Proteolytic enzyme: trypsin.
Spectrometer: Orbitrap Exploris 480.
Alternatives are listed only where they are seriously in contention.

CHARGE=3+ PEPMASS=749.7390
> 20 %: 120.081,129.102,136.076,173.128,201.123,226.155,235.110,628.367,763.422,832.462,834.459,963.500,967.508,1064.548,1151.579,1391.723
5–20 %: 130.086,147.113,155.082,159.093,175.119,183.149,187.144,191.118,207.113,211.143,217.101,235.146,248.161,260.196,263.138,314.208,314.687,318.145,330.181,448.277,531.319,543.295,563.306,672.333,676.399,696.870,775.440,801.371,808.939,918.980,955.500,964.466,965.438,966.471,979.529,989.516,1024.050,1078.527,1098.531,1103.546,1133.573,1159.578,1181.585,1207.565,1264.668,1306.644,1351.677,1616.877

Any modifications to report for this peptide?
Negative.

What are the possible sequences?
TVLPGYPKPLSDFGFPPSVTK
Confidence: very strong, 99%

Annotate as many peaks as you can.
120.081: immonium F, 129.102: y(1)-H2O, 130.086: y(1)-NH3, 136.076: immonium Y, 147.113: y(1), 155.082: PG internal, 173.128: a(2), 183.149: LP-CO internal, 201.123: b(2), 211.143: LP internal, 226.155: PK internal, 248.161: y(2), 314.208: b(3), 314.687: y(6)^2, 318.145: PGY internal, 531.319: y(5), 543.295: PGYPK internal, 628.367: y(6), 775.440: y(7), 808.939: y(15)^2, 832.462: y(8), 918.980: y(17)^2, 967.508: y(18)^2, 979.529: y(9), 1024.050: y(19)^2, 1181.585: y(11), 1391.723: y(13), 1616.877: y(15)
Another precursor seems to contribute: FSISTEASLDSTLK (2+), giving 235.110: b(2), 260.196: y(2), 448.277: y(4), 563.306: y(5), 763.422: y(7), 834.459: y(8), 963.500: y(9), 1064.548: y(10), 1151.579: y(11), 1264.668: y(12)